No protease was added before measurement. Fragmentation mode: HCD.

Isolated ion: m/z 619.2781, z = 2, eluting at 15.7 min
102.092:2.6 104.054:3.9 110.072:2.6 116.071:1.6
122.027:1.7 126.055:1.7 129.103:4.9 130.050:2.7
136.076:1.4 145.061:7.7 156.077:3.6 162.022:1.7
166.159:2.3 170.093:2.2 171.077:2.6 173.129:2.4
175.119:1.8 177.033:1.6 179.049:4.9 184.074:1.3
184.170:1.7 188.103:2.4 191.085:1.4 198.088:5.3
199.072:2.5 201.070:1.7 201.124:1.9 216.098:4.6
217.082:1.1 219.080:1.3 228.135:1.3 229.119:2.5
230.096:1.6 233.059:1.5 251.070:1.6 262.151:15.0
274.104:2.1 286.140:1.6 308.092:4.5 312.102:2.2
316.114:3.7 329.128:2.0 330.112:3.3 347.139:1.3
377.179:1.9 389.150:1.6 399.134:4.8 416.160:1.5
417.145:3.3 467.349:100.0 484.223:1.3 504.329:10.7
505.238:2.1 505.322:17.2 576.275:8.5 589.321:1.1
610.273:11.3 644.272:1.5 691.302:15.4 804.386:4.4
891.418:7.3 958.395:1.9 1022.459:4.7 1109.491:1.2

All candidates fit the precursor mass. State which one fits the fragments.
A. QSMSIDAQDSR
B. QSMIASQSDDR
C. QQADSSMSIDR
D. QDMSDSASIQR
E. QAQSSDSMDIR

QSMSIDAQDSR, labeled A. b and y ions matched: 12 for A, 6 for B, 2 for C, 2 for D and 2 for E.

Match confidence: high, 99%
Peak assignments:
ion	m/z
y6	691.302
y2	262.151
precursor-H2O^2	610.273
y5	576.275
y8	891.418
b2-H2O	198.088
y9	1022.459
b2	216.098
y7	804.386
imm(M)	104.054
b3-NH3	330.112
b4-NH3	417.145
b2-NH3	199.072
a2	188.103
y4	505.238
b3-H2O	329.128
y3	377.179
b9-H2O	958.395
y1	175.119
b4-H2O	416.160
b6-H2O	644.272
b3	347.139
y10	1109.491